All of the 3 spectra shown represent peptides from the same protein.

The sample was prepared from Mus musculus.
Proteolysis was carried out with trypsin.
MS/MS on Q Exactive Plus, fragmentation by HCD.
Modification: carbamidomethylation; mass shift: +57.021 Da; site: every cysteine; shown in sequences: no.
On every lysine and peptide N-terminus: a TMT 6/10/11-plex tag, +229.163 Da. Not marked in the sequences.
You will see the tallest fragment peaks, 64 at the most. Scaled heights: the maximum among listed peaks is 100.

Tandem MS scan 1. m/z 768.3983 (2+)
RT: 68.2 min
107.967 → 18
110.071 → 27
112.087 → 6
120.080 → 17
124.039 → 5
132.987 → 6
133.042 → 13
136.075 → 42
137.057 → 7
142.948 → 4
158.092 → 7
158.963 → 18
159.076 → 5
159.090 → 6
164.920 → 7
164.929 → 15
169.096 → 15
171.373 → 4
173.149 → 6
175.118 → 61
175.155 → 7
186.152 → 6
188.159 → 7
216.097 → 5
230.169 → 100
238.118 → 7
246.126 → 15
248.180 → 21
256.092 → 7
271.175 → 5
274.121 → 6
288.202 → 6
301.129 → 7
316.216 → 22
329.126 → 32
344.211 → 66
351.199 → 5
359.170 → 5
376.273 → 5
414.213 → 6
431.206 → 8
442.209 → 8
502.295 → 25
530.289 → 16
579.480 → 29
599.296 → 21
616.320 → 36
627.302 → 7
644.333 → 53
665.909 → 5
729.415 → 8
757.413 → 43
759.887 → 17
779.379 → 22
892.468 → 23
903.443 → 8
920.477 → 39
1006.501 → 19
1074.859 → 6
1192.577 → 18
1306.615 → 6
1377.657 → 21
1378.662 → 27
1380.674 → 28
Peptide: NWNLYPACLR
P(correct): 99%
Annotated peaks:
  112.087 imm R-NH3
  133.042 imm C(cam)
  136.075 imm Y
  158.092 y1-NH3+
  159.090 imm W
  169.096 int(PA)
  175.118 y1+
  230.169 whole tag
  246.126 int(CL-CO)
  271.175 y2-NH3+
  274.121 int(CL)
  288.202 y2+
  301.129 int(WN)
  316.216 a1+
  329.126 int(PAC)
  344.211 b1+
  414.213 int(WNL)
  431.206 y3-NH3+
  442.209 int(PACL)
  502.295 a2+
  530.289 b2+
  599.296 y5-NH3+
  616.320 y5+
  627.302 b3-NH3+
  644.333 b3+
  729.415 a4+
  757.413 b4+
  759.887 prec-NH3++
  779.379 y6+
  892.468 y7+
  903.443 b5-NH3+
  920.477 b5+
  1006.501 y8+
  1192.577 y9+

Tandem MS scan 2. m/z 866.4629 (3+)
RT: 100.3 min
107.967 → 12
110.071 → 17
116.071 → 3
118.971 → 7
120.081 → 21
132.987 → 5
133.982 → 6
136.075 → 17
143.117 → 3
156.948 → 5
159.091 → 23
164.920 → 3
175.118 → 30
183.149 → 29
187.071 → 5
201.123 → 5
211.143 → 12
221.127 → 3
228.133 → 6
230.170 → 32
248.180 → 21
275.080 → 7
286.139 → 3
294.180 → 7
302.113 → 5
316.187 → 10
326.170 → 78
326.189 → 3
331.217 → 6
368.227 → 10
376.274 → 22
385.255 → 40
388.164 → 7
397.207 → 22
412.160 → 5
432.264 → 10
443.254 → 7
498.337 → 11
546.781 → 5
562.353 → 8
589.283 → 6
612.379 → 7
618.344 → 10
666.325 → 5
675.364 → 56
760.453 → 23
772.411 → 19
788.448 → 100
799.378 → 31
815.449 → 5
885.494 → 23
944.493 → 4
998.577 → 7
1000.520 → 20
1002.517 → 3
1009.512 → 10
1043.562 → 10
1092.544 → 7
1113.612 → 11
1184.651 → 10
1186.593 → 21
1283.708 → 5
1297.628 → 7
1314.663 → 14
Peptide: TTWGLPIDAVQWDICNLPLR
P(correct): 99%
Annotated peaks:
  159.091 imm W
  175.118 y1+
  183.149 int(LP-CO)
  187.071 int(DA)
  211.143 int(LP)
  228.133 int(VQ)
  230.170 whole tag
  275.080 int(CN)
  286.139 int(DAV)
  302.113 int(WD)
  326.170 int(PID)
  331.217 b1+
  368.227 y3-NH3+
  385.255 y3+
  388.164 int(ICN)
  397.207 int(PIDA)
  432.264 b2+
  443.254 y7++
  498.337 y4+
  612.379 y5+
  618.344 b3+
  675.364 b4+
  760.453 a5+
  772.411 y6+
  788.448 b5+
  885.494 b6+
  998.577 b7+
  1000.520 y8+
  1113.612 b8+
  1184.651 b9+
  1186.593 y9+
  1283.708 b10+
  1297.628 y10-NH3+
  1314.663 y10+

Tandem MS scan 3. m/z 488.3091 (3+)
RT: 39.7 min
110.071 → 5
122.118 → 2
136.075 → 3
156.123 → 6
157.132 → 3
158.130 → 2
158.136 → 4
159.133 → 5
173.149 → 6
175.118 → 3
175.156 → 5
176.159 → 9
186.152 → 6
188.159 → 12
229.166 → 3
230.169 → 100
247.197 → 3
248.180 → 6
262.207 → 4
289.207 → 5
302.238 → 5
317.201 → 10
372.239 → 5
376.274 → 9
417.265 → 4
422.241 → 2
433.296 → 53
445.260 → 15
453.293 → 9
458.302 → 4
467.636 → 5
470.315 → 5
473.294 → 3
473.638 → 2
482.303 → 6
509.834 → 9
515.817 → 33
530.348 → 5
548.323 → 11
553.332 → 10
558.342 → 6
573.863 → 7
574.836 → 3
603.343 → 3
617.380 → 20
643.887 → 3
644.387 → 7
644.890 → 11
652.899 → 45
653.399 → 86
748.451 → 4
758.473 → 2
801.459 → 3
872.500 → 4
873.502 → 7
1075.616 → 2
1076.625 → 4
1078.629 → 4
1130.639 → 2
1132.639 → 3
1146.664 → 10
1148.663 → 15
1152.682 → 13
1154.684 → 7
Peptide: SQIKDGK
P(correct): 99%
Annotated peaks:
  230.169 whole tag
  289.207 a1+
  317.201 b1+
  376.274 y1+
  417.265 a2+
  433.296 y2+
  445.260 b2+
  453.293 y4++
  458.302 b4++
  482.303 prec-H2O+++
  509.834 y5++
  515.817 b5++
  530.348 a3+
  548.323 y3+
  558.342 b3+
  573.863 y6++

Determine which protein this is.
tRNA (guanine(6)-N(2))-methyltransferase THUMP3 (Thumpd3, P97770).

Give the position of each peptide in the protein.
SQIKDGK (372-378), TTWGLPIDAVQWDICNLPLR (379-398), NWNLYPACLR (421-430).

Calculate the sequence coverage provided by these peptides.
Covered: 37 of 505 residues = 7%.